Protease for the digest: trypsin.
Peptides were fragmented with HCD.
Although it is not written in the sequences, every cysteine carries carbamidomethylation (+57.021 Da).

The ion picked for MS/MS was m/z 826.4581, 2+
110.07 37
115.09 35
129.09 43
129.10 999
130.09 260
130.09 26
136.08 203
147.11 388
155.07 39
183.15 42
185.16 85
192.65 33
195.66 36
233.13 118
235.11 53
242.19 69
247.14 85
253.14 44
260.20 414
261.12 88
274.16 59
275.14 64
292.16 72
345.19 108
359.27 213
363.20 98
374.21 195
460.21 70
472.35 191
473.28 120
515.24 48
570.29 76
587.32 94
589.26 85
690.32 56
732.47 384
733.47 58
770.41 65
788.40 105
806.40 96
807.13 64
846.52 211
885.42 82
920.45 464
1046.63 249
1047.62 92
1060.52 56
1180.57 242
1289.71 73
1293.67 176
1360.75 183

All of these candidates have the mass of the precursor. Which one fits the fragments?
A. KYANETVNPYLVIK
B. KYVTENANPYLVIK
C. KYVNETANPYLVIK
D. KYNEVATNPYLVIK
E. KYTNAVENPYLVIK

A: KYANETVNPYLVIK. Number of matched b and y ions: 15 for A, 12 for B, 12 for C, 12 for D and 12 for E.

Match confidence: secure, 99%
Peak identities: 129.10 y1-H2O; 920.45 b8; 260.20 y2; 147.11 y1; 732.47 y6; 130.09 y1-NH3; 1046.63 y9; 1180.57 b10; 359.27 y3; 846.52 y7; 136.08 imm(Y); 374.21 internal-PYL; 472.35 y4; 1360.75 y12; 1293.67 b11; 473.28 internal-PYLV; 233.13 internal-PY-CO; 345.19 b3-H2O; 788.40 b7-H2O; 363.20 b3; 806.40 b7; 261.12 internal-PY; 589.26 b5-NH3; 1289.71 y11; 292.16 b2; 460.21 b4-NH3; 242.19 y2-H2O; 275.14 b2-NH3; 274.16 b2-H2O; 690.32 b6-NH3; 235.11 internal-YA